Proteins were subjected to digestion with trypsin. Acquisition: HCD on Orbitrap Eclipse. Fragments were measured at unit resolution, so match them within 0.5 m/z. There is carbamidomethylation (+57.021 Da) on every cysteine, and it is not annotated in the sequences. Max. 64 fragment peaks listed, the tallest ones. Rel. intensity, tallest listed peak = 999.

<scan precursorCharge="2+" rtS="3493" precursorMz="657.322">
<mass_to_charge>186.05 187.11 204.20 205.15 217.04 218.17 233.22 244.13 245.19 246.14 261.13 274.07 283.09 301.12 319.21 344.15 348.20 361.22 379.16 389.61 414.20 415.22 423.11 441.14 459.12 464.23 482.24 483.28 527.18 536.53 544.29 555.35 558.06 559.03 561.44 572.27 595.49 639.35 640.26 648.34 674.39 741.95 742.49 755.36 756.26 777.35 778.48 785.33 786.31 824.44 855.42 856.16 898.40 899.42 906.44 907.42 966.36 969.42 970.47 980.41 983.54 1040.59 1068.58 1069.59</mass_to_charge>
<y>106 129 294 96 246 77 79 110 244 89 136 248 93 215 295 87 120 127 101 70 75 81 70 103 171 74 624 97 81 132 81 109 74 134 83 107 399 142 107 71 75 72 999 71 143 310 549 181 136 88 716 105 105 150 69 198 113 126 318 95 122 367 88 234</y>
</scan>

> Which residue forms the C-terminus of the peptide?
K (lysine).

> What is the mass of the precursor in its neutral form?
Mass (neutral) 1312.629 Da, computed as (m/z − 1.00728) × 2.

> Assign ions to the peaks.
187.11 = y2-NH3, 204.20 = y2, 274.07 = b3, 301.12 = y3-H2O, 319.21 = y3, 441.14 = b5-H2O, 459.12 = b5, 464.23 = y4-H2O, 482.24 = y4, 483.28 = y4 M+1, 555.35 = b6-NH3, 572.27 = b6, 595.49 = y5, 648.34 = prec-H2O++, 742.49 = y6, 855.42 = y7, 983.54 = y8, 1040.59 = y9

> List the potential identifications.
* SADGQIFIYDGK	very high, 99%

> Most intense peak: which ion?
m/z 742.49 is assigned as y6, that is, the last 6 residues (FIYDGK), charge 1+.

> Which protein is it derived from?
WD repeat-containing protein 1 (Wdr1, O88342), residues 208 to 219.

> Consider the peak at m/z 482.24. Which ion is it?
Peak at m/z 482.24, assigned y4: the last 4 residues (YDGK), charge 1+.